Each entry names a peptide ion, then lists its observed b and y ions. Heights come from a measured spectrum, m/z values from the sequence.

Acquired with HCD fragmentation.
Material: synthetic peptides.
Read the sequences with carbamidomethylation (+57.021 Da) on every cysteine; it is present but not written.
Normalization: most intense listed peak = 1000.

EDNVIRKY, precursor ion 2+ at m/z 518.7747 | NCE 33
182.081, 130 y1
245.077, 160 b2
290.184, 20 y4^2
310.176, 100 y2
339.719, 60 y5^2
359.120, 230 b3
396.740, 240 y6^2
428.238, 150 b7^2
454.253, 180 y7^2
458.188, 50 b4
466.277, 390 y3
579.361, 1000 y4
678.430, 280 y5
727.373, 50 b6
792.473, 310 y6
855.468, 60 b7
907.500, 90 y7

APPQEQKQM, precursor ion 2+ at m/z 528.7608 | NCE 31
150.058, 40 y1
169.097, 430 b2
266.150, 30 b3
278.117, 70 y2
394.208, 20 b4
406.212, 60 y3
444.716, 240 y7^2
454.235, 30 b8^2
493.242, 1000 y8^2
523.251, 30 b5
534.270, 50 y4
651.310, 50 b6
663.313, 60 y5
779.405, 60 b7
791.372, 30 y6
888.424, 870 y7

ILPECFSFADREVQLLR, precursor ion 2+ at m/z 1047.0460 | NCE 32
175.119, 900 y1
227.175, 160 b2
288.203, 60 y2
401.287, 60 y3
529.346, 130 y4
623.849, 50 y10^2
628.414, 310 y5
667.365, 50 y11^2
757.457, 230 y6
820.914, 520 y13^2
846.906, 50 b14^2
847.402, 190 b7
903.448, 40 b15^2
913.558, 720 y7
933.962, 1000 y15^2
990.504, 180 y16^2
1180.534, 140 b10
1465.678, 60 b12

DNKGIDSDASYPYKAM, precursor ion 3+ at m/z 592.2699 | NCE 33
150.058, 129 y1
221.095, 48 y2
230.077, 48 b2
305.157, 564 y5^2
322.156, 16 b6^2
349.190, 387 y3
358.172, 32 b3
365.672, 16 b7^2
386.689, 81 y6^2
415.194, 65 b4
423.185, 81 b8^2
502.220, 32 b10^2
512.254, 145 y4
528.278, 161 b5
609.307, 1000 y5
643.305, 113 b6
730.337, 48 b7
772.370, 129 y6
773.366, 65 y14^2
845.364, 242 b8
859.402, 65 y7
916.401, 65 b9
1003.433, 97 b10
1045.466, 32 y9

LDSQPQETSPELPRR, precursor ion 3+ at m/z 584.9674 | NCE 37
175.119, 110 y1
229.118, 210 b2
271.182, 30 y4^2
316.150, 30 b3
384.230, 40 y6^2
427.746, 30 y7^2
428.273, 40 y3
444.209, 10 b4
478.270, 120 y8^2
541.357, 50 y4
542.791, 110 y9^2
606.820, 130 y10^2
655.347, 1000 y11^2
719.376, 10 y12^2
762.892, 190 y13^2
767.452, 60 y6
820.405, 110 y14^2
854.484, 30 y7
955.532, 30 y8
1084.575, 30 y9

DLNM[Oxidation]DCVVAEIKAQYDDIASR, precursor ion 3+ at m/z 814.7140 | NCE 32
175.119, 180 y1
229.118, 340 b2
262.151, 80 y2
333.188, 160 y3
343.161, 250 b3
446.272, 450 y4
490.197, 90 b4
561.299, 350 y5
583.794, 450 y10^2
605.224, 60 b5
640.336, 280 y11^2
676.326, 240 y6
704.857, 90 y12^2
740.376, 540 y13^2
765.254, 30 b6
789.910, 440 y14^2
839.389, 520 y7
919.459, 250 y16^2
967.448, 440 y8
976.973, 270 y17^2
1038.485, 1000 y9
1050.490, 90 y18^2
1107.512, 60 y19^2
1166.580, 450 y10
1279.664, 140 y11
1408.707, 150 y12
1479.744, 200 y13
1578.812, 80 y14

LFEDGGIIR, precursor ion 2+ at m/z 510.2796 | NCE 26
175.119, 60 y1
261.160, 290 b2
288.203, 50 y2
390.202, 60 b3
453.738, 80 y8^2
458.309, 20 y4
505.229, 30 b4
515.330, 150 y5
630.357, 290 y6
759.400, 1000 y7
906.468, 190 y8

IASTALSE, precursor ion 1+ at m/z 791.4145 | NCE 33
148.060, 72 y1
185.128, 557 b2
235.092, 485 y2
272.160, 289 b3
348.177, 144 y3
373.208, 557 b4
419.214, 41 y4
444.245, 1000 b5
520.261, 41 y5
557.329, 82 b6
607.293, 21 y6
644.361, 31 b7

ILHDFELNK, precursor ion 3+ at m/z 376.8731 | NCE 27
147.113, 210 y1
187.624, 20 y3^2
227.175, 10 b2
240.134, 70 b4^2
261.156, 360 y2
364.234, 70 b3
374.240, 350 y3
378.190, 30 b6^2
451.722, 1000 y7^2
479.261, 170 b4
491.753, 20 b8^2
503.282, 130 y4
508.264, 670 y8^2
626.330, 70 b5
650.351, 110 y5
755.372, 130 b6
765.378, 370 y6
902.437, 30 y7

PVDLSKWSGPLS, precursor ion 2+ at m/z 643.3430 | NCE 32
106.050, 40 y1
197.128, 710 b2
219.134, 60 y2
312.155, 1000 b3
316.187, 250 y3
373.208, 130 y4
425.239, 220 b4
460.240, 70 y5
485.753, 50 b9^2
512.271, 130 b5
534.280, 240 b10^2
590.822, 130 b11^2
640.366, 100 b6
646.320, 250 y6
774.414, 340 y7
826.446, 90 b7
861.446, 480 y8
913.478, 90 b8
970.499, 270 b9
974.531, 260 y9
1089.557, 990 y10
1188.626, 230 y11

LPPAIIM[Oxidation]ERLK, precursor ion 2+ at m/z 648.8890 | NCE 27
147.113, 40 y1
211.144, 230 b2
260.197, 10 y2
308.197, 20 b3
379.234, 30 b4
416.298, 20 y3
492.318, 40 b5
519.294, 10 b9^2
543.821, 210 y9^2
545.341, 10 y4
592.347, 1000 y10^2
605.402, 10 b6
692.376, 20 y5
805.460, 80 y6
918.544, 30 y7
989.581, 40 y8
1086.634, 610 y9

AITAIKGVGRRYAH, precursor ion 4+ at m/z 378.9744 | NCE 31
156.077, 310 y1
185.128, 120 b2
227.114, 30 y2
286.176, 30 b3
348.533, 30 y9^3
386.228, 120 y10^3
390.177, 10 y3
409.907, 190 y11^3
429.738, 30 y7^2
443.590, 460 y12^3
458.249, 490 y8^2
481.284, 30 y13^3
522.297, 1000 y9^2
578.839, 910 y10^2
614.357, 500 y11^2
664.881, 290 y12^2

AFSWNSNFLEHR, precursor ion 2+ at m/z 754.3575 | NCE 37
175.119, 600 y1
219.113, 530 b2
306.145, 210 b3
312.178, 820 y2
441.220, 240 y3
554.305, 280 y4
701.373, 250 y5
815.416, 270 y6
902.448, 690 y7
1016.491, 1000 y8
1202.570, 170 y9
1289.602, 360 y10